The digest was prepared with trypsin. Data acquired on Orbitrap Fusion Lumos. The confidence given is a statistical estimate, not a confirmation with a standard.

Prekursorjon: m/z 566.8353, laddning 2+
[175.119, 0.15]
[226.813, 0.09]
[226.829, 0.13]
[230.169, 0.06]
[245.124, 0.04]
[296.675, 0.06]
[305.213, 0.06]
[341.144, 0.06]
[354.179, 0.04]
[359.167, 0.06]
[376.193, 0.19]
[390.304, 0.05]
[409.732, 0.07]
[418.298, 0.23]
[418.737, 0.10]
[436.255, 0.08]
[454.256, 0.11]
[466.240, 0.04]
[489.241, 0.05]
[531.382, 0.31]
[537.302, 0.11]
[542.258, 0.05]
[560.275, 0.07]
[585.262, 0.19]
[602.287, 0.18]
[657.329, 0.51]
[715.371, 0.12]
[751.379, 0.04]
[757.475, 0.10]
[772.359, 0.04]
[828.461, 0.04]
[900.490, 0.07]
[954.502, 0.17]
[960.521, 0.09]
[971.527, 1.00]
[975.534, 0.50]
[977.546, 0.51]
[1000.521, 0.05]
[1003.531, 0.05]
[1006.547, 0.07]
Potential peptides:
1. (tmtpro)-LLPENSR [good]
Precursor mass error: -1.1 ppm
Matched intensity: 29%
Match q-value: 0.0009
Measured neutral mass: 1131.656 Da
Residues whose order the peaks leave open: P3-E4, N5-S6
Matched peaks: y1 at 175.119; y2-17 at 245.124; cleaved tag at 305.213; int(PEN) at 341.144; y3-17 at 359.167; y3 at 376.193; a1 at 390.304; b1 at 418.298; b2 at 531.382; y5-17 at 585.262; y5 at 602.287; y6 at 715.371; b4 at 757.475